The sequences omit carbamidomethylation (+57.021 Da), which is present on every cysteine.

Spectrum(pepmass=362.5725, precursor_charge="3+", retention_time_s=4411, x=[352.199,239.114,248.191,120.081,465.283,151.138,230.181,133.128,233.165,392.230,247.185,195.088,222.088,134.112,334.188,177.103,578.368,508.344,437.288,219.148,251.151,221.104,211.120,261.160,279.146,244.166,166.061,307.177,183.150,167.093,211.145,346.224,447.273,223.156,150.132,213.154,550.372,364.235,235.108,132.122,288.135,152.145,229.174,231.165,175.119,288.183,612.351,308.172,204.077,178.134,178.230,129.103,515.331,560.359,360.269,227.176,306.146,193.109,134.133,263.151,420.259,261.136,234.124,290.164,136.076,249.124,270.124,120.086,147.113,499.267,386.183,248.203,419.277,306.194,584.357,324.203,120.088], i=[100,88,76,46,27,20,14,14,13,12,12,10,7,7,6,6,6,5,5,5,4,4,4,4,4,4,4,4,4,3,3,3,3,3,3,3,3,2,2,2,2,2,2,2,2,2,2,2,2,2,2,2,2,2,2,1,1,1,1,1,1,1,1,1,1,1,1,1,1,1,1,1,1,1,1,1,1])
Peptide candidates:
* THILLFLPK[Label:2H(4)]	very strong
Molecular formula: C54H84[2H]4N12O11; Error: +0.9 ppm; Matched intensity: 78%; Bond coverage: 6 of 8; Source protein: Protein disulfide-isomerase (P4HB, P07237); Species: Homo sapiens; Order not fixed by the main ion series: T1-H2, F6-L7
Fragment matches:
immonium F	120.081
y1-H2O	133.128
y1-NH3	134.112
y1	151.138
LP-CO internal	183.150
a2	211.120
LP internal	211.145
b2-H2O	221.104
HI-CO internal	223.156
IL internal	227.176
y2-H2O	230.181
y2-NH3	231.165
LF-CO internal	233.165
b2	239.114
y2	248.191
HI internal	251.151
LF internal	261.160
a3	324.203
b3-H2O	334.188
b3	352.199
HIL internal	364.235
a4	437.288
b4-H2O	447.273
b4	465.283
y4	508.344
a5	550.372
b5-H2O	560.359
b5	578.368

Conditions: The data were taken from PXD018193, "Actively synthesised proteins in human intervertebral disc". The specimen is from Homo sapiens. Experimental condition: material: nucleus pulposus; clinical group: adolescent idiopathic scoliosis (young, non-degenerated); treatment: ex vivo explant culture with heavy arginine and lysine in hypoxia (1% oxygen); time: 7 days; medium: arginine- and lysine-free alpha-MEM with 10% dialysed FBS, Arg6 and Lys4. Proteins were subjected to digestion with trypsin. The spectra come from Orbitrap Fusion Lumos, and fragmentation was by HCD.